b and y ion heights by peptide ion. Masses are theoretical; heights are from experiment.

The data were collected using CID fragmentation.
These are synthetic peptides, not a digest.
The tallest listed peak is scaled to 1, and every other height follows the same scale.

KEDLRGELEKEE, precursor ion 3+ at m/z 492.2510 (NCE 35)
148.06/0.020 [y1]
258.14/0.010 [b2]
277.10/0.020 [y2]
373.17/0.270 [b3]
405.20/0.040 [y3]
414.71/0.020 [b7++]
471.26/0.030 [b8++]
486.26/0.160 [b4]
534.24/0.030 [y4]
535.78/0.140 [b9++]
551.79/1.000 [y9++]
599.82/0.220 [b10++]
609.30/0.220 [y10++]
647.32/0.080 [y5]
664.35/0.220 [b11++]
673.83/0.630 [y11++]
699.38/0.010 [b6]
833.39/0.020 [y7]
941.51/0.020 [b8]
1070.55/0.040 [b9]

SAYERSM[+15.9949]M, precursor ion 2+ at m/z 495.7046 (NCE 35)
150.06/0.030 [y1]
159.08/0.070 [b2]
297.09/0.030 [y2]
322.14/0.060 [b3]
384.13/0.080 [y3]
416.67/1.000 [y6++]
421.18/0.170 [b7++]
451.18/0.060 [b4]
452.19/0.070 [y7++]
540.23/0.120 [y4]
607.28/0.080 [b5]
669.27/0.240 [y5]
694.32/0.040 [b6]
832.33/0.440 [y6]
841.35/0.140 [b7]

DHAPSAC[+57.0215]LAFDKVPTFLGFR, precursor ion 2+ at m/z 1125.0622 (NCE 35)
492.29/0.020 [y4]
579.25/0.020 [b6]
639.36/0.020 [y5]
663.86/0.010 [y11++]
739.28/0.020 [b7]
805.89/0.020 [b15++]
835.94/0.020 [y14++]
837.46/0.510 [y7]
852.37/0.060 [b8]
871.46/0.020 [y15++]
879.42/0.020 [b16++]
914.97/0.020 [y16++]
923.40/0.070 [b9]
935.96/0.010 [b17++]
936.53/0.120 [y8]
963.50/0.850 [y17++]
999.02/0.470 [y18++]
1038.01/0.030 [b19++]
1064.63/0.310 [y9]
1067.55/1.000 [y19++]
1070.47/0.070 [b10]
1179.65/0.090 [y10]
1185.50/0.180 [b11]
1313.59/0.060 [b12]
1326.72/0.100 [y11]
1397.76/0.090 [y12]
1412.66/0.100 [b13]
1510.84/0.070 [y13]
1670.87/0.050 [y14]
1741.91/0.020 [y15]
1757.83/0.010 [b16]
1828.94/0.010 [y16]
1870.92/0.020 [b17]
1925.99/0.120 [y17]
1997.03/0.010 [y18]

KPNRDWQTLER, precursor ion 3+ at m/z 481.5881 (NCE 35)
175.12/0.050 [y1]
306.17/0.030 [b5++]
399.21/0.020 [b6++]
417.25/0.020 [y3]
463.24/0.050 [b7++]
518.29/0.050 [y4]
570.30/0.020 [b9++]
609.30/0.070 [y9++]
611.33/0.020 [b5]
634.82/0.140 [b10++]
657.83/1.000 [y10++]
832.43/0.040 [y6]

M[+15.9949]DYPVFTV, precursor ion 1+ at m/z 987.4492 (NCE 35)
366.20/0.040 [y3]
426.13/0.320 [b3]
523.19/0.040 [b4]
562.32/1.000 [y5]
622.25/0.520 [b5]
725.39/0.240 [y6]
769.32/0.710 [b6]
870.37/0.630 [b7]

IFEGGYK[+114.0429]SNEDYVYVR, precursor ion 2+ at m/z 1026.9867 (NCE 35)
390.20/0.020 [b3]
437.25/0.500 [y3]
504.25/0.010 [b5]
536.32/0.240 [y4]
667.31/0.070 [b6]
693.84/0.090 [y10++]
699.38/0.440 [y5]
775.37/0.130 [y11++]
803.88/0.100 [y12++]
814.41/0.250 [y6]
832.39/0.290 [y13++]
896.91/0.230 [y14++]
909.45/0.370 [b7]
943.45/0.160 [y7]
970.44/0.580 [y15++]
996.48/0.130 [b8]
1057.49/0.290 [y8]
1110.52/0.050 [b9]
1144.53/1.000 [y9]
1239.56/0.070 [b10]
1354.59/0.180 [b11]
1386.66/0.400 [y10]
1517.65/0.080 [b12]
1549.73/0.070 [y11]
1606.75/0.070 [y12]
1616.72/0.240 [b13]
1663.77/0.080 [y13]
1779.79/0.050 [b14]
1792.81/0.020 [y14]
1878.85/0.100 [b15]

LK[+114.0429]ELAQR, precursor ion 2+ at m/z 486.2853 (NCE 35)
175.12/0.080 [y1]
244.15/0.020 [y4++]
303.18/0.110 [y2]
356.23/0.290 [b2]
374.21/0.240 [y3]
399.23/0.010 [b6++]
429.74/0.550 [y6++]
598.36/0.170 [b4]
616.34/1.000 [y5]
669.39/0.070 [b5]
797.45/0.100 [b6]
858.48/0.030 [y6]